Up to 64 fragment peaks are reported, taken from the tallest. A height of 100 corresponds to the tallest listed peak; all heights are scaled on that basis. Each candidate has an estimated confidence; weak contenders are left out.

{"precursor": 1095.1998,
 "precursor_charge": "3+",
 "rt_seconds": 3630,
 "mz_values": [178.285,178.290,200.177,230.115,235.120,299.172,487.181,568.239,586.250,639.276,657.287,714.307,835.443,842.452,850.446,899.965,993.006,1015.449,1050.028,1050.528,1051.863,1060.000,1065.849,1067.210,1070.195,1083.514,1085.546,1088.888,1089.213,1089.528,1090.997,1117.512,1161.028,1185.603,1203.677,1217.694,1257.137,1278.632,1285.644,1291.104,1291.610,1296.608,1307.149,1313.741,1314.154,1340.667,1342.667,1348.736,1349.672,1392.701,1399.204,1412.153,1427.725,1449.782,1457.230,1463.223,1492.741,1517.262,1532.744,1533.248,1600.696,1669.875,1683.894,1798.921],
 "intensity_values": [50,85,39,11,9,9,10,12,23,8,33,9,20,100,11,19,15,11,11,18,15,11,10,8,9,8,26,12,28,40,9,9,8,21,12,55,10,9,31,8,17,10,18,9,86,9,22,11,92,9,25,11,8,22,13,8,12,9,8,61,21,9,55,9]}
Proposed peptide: GDGEQVAGGE[Methyl]TVANWDPHTMPVITE[Methyl]VSGFVR [0.85]
Bond coverage: 14 of 30 | From protein: DNA-directed RNA polymerase subunit beta' (rpoC, P0A8T8) | Protein positions: 1006-1036 | Species: Escherichia coli | Observed mass: 3282.578 Da | Order taken from the database: G1-Q5, T11-V12, P17-H18, P21-R31
Annotated peaks: y11 1217.694, y12 +M 1348.736, y13 +T 1449.782, y15 +PH 1683.894, y15^2 842.452, y16 +D 1798.921, y16^2 899.965, y17^2 +W 993.006, y18^2 +N 1050.028, y19^2 +A 1085.546, y21^2 +TV 1185.603, y22^2 +E[Methyl] 1257.137, y23^2 +G 1285.644, y24^2 +G 1314.154, y25^2 +A 1349.672, y26^2 +V 1399.204, b5 487.181, b6 +V 586.250, b7 +A 657.287, b8 +G 714.307, b16 1600.696, y25-H2O^2 1340.667, b6-H2O 568.239, b7-H2O 639.276, precursor-NH3^3 1089.528, int PH 235.120, int QVA 299.172, y18^2 iso1 1050.528

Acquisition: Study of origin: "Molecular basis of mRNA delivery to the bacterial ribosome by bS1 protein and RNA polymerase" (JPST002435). Sample organism: Escherichia coli. Whole-cell cross-linking of E. coli, RpoB pull-down, digestion, peptide size-exclusion chromatography fractionation; LC-MS/MS on Orbitrap Fusion Lumos. The sample was digested using trypsin. The mass spectrometer used was Orbitrap Fusion Lumos, with HCD as the fragmentation method.